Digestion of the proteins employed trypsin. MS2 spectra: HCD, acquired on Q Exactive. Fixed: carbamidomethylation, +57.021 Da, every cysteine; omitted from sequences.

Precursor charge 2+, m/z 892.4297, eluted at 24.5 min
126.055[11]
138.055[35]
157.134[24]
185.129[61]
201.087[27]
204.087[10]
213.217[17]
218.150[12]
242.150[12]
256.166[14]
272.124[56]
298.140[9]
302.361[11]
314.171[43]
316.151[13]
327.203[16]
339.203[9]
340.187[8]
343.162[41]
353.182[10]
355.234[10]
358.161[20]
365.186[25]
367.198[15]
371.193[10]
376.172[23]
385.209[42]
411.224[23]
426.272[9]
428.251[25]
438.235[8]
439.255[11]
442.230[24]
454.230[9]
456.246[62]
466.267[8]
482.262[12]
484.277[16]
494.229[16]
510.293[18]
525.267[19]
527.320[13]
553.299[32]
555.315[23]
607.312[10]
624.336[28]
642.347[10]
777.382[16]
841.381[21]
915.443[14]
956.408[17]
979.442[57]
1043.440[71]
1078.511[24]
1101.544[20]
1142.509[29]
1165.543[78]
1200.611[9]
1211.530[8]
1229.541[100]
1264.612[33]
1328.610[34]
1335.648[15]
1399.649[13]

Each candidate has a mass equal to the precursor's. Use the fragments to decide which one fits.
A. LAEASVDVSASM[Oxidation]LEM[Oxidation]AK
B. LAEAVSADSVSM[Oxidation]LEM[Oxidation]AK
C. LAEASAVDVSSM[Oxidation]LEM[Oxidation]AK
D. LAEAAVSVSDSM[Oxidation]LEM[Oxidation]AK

D
Matched b and y ions per candidate: 9 for A, 12 for B, 11 for C and 17 for D.

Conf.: high
Identified fragments: 218.150 -> y2 +AK, 365.186 -> y3 +M[Oxidation], 494.229 -> y4 +E, 607.312 -> y5 +L, 841.381 -> y7 +SM[Oxidation], 956.408 -> y8 +D, 1043.440 -> y9 +S, 1142.509 -> y10 +V, 1229.541 -> y11 +S, 1328.610 -> y12 +V, 1399.649 -> y13 +A, 185.129 -> b2 +LA, 314.171 -> b3 +E, 385.209 -> b4 +A, 456.246 -> b5 +A, 555.315 -> b6 +V, 642.347 -> b7 +S, 777.382 -> y7-CH4SO, 979.442 -> y9-CH4SO, 1078.511 -> y10-CH4SO, 1165.543 -> y11-CH4SO, 1211.530 -> y11-H2O, 1264.612 -> y12-CH4SO, 1335.648 -> y13-CH4SO, 367.198 -> b4-H2O, 438.235 -> b5-H2O, 624.336 -> b7-H2O, 157.134 -> a2, 428.251 -> a5, 527.320 -> a6, 201.087 -> int. AE, 242.150 -> int. AAV, 272.124 -> int. AEA, 343.162 -> int. AEAA, 371.193 -> int. EAAV